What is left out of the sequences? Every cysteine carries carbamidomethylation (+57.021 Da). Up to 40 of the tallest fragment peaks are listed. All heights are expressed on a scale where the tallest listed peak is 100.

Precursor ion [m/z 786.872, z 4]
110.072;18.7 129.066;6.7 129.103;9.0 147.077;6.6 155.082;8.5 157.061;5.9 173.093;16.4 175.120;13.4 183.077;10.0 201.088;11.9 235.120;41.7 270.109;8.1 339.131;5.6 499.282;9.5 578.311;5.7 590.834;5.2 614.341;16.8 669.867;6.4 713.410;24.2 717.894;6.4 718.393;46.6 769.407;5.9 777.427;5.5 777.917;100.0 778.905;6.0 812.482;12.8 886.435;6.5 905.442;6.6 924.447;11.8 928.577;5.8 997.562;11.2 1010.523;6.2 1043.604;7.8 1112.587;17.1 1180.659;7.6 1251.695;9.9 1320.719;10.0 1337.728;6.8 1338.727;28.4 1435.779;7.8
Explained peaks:
110.072 immonium H
173.093 a2
175.120 y1
183.077 b2-H2O
201.088 b2
270.109 b3-H2O
499.282 y9++
614.341 y5
713.410 y6
812.482 y7
997.562 y9
1010.523 y18++
1112.587 y10
Assignment: EASSGGGGSSSNFHINVEESVDGQVVSSHKR, 90%
Elemental formula: C128H202N42O51
Monoisotopic mass: 3143.4504 Da
Explained intensity: 32%
Cleavages seen: 8 of 30
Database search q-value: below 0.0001
From protein: Keratin, type I cytoskeletal 15 (KRT15, P19012)
Residues: 424-454
Precursor neutral mass: 3143.459 Da

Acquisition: The sample originates from Homo sapiens. Cells grown 72 h, crosslinked with DTBP, lysed in RIPA, cell bodies washed off, adhesion complexes scraped, acetone-precipitated, in-gel trypsin digested; nanoLC-MS/MS (UltiMate 3000, Q Exactive HF, 60 min gradient), Mascot/Scaffold spectral counting. The sample: material: integrin adhesion complexes from keratinocytes; time: 72 h culture; extract: DTBP-crosslinked integrin adhesion complex isolation, in-gel trypsin digestion. Digested with trypsin. Data acquired on Q Exactive HF.